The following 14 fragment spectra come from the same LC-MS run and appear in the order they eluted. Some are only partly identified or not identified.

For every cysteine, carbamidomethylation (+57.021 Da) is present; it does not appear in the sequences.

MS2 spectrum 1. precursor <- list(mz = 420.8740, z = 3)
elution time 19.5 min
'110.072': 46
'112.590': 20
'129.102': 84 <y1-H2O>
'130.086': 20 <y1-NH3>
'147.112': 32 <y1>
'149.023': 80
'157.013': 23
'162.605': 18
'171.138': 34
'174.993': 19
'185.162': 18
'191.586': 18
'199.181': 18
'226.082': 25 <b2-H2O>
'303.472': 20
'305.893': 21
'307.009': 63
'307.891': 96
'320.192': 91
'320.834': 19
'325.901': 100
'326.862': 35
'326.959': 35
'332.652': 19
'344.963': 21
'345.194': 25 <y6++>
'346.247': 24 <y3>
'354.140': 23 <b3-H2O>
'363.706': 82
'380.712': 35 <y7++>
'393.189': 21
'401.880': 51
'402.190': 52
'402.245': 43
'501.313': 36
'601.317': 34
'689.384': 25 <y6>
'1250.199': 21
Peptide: ENQEADDLAKK
Match probability: 90%
Calculated monoisotopic mass: 1259.5994 Da | Precursor error: +0.6 ppm | Intensity explained: 20% | Organism: Bacillus atrophaeus

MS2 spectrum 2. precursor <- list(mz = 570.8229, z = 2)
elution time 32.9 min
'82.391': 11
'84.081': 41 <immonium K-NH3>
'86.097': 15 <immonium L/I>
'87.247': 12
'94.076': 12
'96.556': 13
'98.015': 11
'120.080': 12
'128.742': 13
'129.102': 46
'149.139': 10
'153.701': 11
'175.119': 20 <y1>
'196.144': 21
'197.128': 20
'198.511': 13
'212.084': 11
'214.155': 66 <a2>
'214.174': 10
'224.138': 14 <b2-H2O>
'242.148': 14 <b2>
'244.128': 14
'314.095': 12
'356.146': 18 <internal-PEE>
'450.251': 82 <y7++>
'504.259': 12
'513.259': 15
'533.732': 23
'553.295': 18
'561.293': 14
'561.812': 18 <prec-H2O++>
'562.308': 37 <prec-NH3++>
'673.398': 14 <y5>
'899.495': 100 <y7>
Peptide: QLPEEIKQR
Match probability: 90%
Calculated monoisotopic mass: 1139.6299 Da | Precursor error: +1.2 ppm | Intensity explained: 57% | Organism: Bacillus atrophaeus

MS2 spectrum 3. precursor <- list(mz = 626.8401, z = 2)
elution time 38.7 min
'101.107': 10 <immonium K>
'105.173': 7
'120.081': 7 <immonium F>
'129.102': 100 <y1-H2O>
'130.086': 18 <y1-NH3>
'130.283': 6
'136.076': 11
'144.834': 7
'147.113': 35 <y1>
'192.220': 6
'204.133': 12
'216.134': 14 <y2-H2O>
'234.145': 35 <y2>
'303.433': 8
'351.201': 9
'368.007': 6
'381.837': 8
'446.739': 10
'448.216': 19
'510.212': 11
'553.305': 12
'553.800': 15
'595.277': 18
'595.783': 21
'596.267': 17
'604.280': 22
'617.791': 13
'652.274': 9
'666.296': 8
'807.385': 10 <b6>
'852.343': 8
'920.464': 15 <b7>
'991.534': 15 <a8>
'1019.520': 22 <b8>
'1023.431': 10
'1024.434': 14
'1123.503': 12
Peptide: MKDRFELVSK
Match probability: 90%
Calculated monoisotopic mass: 1251.6645 Da | Precursor error: +0.9 ppm | Intensity explained: 48% | Organism: Bacillus atrophaeus

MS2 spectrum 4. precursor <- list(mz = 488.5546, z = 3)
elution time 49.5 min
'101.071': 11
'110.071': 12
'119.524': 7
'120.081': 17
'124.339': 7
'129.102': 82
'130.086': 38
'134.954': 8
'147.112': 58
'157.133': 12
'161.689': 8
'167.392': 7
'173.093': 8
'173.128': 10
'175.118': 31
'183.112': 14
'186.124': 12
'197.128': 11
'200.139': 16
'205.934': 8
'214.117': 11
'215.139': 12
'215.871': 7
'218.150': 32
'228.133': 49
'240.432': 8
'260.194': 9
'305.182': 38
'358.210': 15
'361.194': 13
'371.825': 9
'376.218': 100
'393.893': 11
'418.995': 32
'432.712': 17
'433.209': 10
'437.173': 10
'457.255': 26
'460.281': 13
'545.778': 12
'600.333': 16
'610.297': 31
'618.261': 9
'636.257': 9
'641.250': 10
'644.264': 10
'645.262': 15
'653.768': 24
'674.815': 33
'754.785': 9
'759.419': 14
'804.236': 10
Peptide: none found

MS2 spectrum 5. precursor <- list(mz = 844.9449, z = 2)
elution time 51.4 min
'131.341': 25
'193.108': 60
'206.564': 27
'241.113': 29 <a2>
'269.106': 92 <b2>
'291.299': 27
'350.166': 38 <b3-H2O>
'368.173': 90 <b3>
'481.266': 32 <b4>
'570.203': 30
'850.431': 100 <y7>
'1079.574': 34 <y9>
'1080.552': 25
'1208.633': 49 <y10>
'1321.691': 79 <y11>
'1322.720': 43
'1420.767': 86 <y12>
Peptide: HMVLETKPNYLSTR
Match probability: 90%
Calculated monoisotopic mass: 1687.8716 Da | Precursor error: +2.2 ppm | Intensity explained: 73% | Organism: Bacillus atrophaeus

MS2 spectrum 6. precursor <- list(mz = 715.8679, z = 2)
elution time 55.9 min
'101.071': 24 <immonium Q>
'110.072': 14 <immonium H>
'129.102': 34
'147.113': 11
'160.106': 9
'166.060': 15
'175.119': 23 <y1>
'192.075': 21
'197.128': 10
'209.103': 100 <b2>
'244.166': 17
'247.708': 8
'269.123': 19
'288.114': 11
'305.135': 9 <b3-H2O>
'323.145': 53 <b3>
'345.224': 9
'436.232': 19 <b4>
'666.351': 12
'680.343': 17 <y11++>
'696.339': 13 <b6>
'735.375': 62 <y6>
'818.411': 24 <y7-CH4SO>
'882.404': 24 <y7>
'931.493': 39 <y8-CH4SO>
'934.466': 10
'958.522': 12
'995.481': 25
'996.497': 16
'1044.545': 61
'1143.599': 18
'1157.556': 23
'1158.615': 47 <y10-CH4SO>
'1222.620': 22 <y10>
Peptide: AHNILM[+15.9949]PTFSQR
Match probability: 99%
Calculated monoisotopic mass: 1429.7136 Da | Precursor error: +5.3 ppm | Intensity explained: 59% | Organism: Bacillus atrophaeus

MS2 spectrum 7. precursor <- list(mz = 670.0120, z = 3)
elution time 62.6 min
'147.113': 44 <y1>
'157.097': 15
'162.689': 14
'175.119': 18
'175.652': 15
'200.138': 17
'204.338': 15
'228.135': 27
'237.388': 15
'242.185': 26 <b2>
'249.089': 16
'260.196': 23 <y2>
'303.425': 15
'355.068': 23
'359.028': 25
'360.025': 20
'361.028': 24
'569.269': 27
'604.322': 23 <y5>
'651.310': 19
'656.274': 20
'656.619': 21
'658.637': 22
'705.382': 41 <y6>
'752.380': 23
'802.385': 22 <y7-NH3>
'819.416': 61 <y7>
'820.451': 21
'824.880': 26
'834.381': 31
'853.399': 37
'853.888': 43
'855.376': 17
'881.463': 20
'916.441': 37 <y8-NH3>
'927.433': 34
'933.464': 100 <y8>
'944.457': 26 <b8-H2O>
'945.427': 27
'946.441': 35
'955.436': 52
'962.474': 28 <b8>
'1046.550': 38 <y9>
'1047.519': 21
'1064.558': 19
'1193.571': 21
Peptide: LKNINM[+15.9949]TMINNTNTELK
Match probability: 65%
Close rivals: LKNINMTM[+15.9949]INNTNTELK [35%]
Localization is not certain.
Organism: Bacillus atrophaeus

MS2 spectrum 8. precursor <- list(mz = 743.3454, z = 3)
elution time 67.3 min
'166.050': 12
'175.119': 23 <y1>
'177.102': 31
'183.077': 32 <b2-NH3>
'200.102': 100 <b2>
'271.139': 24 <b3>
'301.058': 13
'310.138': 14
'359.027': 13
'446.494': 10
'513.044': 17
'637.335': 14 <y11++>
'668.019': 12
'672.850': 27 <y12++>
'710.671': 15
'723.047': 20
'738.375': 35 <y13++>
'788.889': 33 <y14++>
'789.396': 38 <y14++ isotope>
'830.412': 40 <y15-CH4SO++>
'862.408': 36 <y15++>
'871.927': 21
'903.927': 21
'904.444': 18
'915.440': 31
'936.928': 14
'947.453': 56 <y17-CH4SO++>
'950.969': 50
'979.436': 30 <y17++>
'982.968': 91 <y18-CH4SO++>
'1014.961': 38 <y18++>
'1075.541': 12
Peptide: AQASM[+15.9949]M[+15.9949]TMASLEMTNPAVRR
Match probability: 90%
Calculated monoisotopic mass: 2227.0218 Da | Precursor error: -3.3 ppm | Intensity explained: 66% | Organism: Bacillus atrophaeus

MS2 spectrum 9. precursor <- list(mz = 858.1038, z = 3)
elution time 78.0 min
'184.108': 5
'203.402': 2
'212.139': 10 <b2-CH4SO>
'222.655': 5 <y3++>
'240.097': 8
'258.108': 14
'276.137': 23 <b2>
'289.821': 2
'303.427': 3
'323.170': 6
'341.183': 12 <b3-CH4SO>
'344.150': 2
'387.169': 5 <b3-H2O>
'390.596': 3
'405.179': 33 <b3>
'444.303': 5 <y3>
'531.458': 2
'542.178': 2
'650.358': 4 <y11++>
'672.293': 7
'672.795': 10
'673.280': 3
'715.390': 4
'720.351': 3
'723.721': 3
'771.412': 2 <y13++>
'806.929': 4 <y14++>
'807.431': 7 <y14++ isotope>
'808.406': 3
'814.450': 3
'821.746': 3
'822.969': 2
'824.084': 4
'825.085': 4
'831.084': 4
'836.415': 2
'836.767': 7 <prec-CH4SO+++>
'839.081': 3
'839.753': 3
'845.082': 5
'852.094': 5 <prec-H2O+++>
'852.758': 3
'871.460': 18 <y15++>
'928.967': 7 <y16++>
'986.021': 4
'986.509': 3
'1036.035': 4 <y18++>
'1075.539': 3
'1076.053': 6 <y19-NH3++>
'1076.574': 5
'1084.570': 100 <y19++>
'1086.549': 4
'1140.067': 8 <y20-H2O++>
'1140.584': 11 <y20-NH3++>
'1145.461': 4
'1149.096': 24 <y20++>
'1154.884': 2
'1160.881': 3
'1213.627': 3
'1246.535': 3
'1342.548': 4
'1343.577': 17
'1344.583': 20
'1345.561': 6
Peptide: M[+15.9949]KEPTLDEAIEGQQQVTVDRLR
Match probability: 90%
Calculated monoisotopic mass: 2571.2963 Da | Precursor error: -2.6 ppm | Intensity explained: 60% | Organism: Bacillus atrophaeus

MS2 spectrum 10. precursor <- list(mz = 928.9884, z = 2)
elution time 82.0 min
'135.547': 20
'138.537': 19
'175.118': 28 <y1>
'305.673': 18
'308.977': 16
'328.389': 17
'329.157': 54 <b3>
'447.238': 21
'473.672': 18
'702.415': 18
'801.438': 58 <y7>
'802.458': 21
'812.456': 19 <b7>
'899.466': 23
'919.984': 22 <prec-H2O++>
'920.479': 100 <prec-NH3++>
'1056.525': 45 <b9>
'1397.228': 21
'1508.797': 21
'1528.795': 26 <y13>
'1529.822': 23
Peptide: RGDIKIEEDLIEEAAR
Match probability: 90%
Calculated monoisotopic mass: 1855.9640 Da | Precursor error: -0.9 ppm | Intensity explained: 58% | Organism: Bacillus atrophaeus

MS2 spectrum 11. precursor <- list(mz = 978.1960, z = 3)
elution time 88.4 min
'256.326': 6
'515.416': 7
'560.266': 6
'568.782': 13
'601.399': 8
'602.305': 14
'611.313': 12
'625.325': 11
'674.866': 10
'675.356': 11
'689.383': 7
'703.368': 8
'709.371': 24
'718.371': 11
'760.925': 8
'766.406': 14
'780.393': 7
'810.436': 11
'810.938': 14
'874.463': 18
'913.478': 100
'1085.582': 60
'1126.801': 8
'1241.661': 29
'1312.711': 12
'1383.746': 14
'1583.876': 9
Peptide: no reliable match

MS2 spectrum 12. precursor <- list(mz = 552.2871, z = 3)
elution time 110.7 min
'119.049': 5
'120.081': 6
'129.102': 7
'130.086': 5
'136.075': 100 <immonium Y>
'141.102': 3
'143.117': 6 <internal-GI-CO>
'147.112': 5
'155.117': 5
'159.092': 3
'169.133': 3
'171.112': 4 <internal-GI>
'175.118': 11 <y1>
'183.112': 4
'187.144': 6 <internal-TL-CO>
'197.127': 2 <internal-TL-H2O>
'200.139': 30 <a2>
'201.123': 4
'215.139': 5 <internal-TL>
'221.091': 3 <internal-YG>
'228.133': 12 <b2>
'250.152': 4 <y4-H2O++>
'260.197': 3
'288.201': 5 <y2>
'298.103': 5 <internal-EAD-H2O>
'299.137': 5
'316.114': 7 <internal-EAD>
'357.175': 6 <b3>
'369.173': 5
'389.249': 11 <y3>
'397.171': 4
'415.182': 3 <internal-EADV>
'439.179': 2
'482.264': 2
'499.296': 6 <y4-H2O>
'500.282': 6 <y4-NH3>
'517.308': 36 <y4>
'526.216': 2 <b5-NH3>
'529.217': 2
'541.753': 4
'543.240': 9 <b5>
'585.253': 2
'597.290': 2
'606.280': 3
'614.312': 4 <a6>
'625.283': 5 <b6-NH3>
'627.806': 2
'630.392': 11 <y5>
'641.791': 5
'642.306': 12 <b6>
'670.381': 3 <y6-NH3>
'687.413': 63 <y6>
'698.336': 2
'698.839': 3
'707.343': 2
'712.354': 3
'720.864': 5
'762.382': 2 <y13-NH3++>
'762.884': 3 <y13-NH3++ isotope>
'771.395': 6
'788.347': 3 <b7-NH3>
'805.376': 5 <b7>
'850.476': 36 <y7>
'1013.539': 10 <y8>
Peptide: NIEADVYYGIQTLR
Match probability: 99%
Calculated monoisotopic mass: 1653.8362 Da | Precursor error: +2.0 ppm | Intensity explained: 79% | Organism: Bacillus atrophaeus

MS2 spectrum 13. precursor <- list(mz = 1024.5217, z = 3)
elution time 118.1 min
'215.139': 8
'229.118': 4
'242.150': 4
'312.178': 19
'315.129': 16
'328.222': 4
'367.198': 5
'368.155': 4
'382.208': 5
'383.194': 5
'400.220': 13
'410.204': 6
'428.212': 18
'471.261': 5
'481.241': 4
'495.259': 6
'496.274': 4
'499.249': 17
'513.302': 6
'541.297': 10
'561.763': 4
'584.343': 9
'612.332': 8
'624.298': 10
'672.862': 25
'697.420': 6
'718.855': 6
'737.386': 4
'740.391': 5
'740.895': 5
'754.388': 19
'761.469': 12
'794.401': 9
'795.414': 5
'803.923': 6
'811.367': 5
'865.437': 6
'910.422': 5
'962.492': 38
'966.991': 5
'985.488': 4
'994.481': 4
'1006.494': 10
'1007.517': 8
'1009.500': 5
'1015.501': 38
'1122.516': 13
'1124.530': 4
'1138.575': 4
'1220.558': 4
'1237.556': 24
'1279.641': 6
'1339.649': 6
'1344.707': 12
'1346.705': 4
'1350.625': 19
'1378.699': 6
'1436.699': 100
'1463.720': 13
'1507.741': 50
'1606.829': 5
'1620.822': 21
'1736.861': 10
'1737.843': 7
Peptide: no confident match

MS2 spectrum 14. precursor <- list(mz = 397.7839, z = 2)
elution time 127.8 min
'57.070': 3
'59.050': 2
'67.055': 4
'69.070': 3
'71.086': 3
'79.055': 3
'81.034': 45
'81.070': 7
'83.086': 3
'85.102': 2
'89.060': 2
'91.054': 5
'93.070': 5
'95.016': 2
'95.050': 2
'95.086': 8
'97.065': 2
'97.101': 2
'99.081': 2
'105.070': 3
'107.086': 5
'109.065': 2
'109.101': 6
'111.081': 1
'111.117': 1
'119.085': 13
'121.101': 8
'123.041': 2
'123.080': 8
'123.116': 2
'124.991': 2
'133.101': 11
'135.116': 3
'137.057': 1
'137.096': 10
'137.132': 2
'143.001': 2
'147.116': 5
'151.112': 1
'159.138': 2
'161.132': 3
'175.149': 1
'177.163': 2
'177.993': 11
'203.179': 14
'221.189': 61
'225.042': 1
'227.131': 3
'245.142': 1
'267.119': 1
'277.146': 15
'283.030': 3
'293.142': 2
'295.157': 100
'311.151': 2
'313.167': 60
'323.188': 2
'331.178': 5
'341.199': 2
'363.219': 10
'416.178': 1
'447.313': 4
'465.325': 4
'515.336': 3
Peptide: no peptide assigned

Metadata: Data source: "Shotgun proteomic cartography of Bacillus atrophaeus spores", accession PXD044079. Species of origin: Bacillus atrophaeus ATCC 9372. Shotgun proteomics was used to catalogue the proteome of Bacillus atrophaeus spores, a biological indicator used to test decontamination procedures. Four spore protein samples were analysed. Recorded for this sample: strain: ATCC 9372; material: spores; extract: SDS-PAGE single band, trypsin digest. Enzyme: trypsin. The measurements were made on Q Exactive HF.